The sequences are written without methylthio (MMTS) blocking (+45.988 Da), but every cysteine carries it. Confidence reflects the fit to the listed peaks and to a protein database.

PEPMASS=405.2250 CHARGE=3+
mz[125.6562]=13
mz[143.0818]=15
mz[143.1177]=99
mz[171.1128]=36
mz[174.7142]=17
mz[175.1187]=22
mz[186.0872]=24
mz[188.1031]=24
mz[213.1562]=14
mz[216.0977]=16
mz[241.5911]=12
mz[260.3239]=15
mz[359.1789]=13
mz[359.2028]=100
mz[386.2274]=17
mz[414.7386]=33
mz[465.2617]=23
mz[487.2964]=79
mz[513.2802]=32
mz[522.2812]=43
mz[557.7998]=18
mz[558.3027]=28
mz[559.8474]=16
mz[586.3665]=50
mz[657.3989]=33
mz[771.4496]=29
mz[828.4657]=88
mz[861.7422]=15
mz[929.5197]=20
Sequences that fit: {"VANTGNAVKPSR": "very high"}
Mods: none
Calculated mass: 1212.6575 Da
Share of listed intensity explained: 83%
Cleavages seen: 10 of 11
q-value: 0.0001
Annotated peaks:
- 143.1177: a2
- 171.1128: b2
- 175.1187: y1
- 186.0872: int. AN
- 188.1031: int. NT-CO
- 216.0977: int. NT
- 359.2028: y3
- 386.2274: y7^2+
- 414.7386: y8^2+
- 465.2617: y9^2+
- 487.2964: y4
- 513.2802: y10-H2O^2+
- 522.2812: y10^2+
- 557.7998: y11^2+
- 586.3665: y5
- 657.3989: y6
- 771.4496: y7
- 828.4657: y8
- 929.5197: y9

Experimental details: This one is from Marchantia polymorpha. The proteins underwent trypsin digestion. Measured on Orbitrap Exploris 480 (HCD).